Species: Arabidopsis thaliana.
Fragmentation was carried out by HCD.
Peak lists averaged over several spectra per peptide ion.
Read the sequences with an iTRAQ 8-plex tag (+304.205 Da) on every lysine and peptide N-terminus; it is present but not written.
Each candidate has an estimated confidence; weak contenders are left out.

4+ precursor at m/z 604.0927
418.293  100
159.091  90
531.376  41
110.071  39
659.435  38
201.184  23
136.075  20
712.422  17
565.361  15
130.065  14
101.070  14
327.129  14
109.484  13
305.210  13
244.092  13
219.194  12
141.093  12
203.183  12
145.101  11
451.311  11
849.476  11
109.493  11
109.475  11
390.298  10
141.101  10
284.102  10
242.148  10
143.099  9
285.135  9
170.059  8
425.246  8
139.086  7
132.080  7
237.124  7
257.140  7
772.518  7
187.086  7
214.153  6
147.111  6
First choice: LIQLWNETYVHFNK (almost certain, 99%)
Modifications: only the fixed ones
Calculated monoisotopic mass: 2412.3415 Da
Intensity explained: 70%
Source protein: Alpha-glucan phosphorylase 2, cytosolic (PHS2, Q9SD76)
Protein's organism: Arabidopsis thaliana
Annotation:
b(1) 418.293
imm W 159.091
b(2) 531.376
imm H 110.071
b(3) 659.435
imm Y 136.075
y(3) 712.422
y(2) 565.361
imm Q 101.070
cleaved tag 305.210
int NE 244.092
y(1) 451.311
y(4) 849.476
a(1) 390.298
int IQ 242.148
int HF 285.135
y(4)++ 425.246
int HF-CO 257.140
b(4) 772.518
int IQ-CO 214.153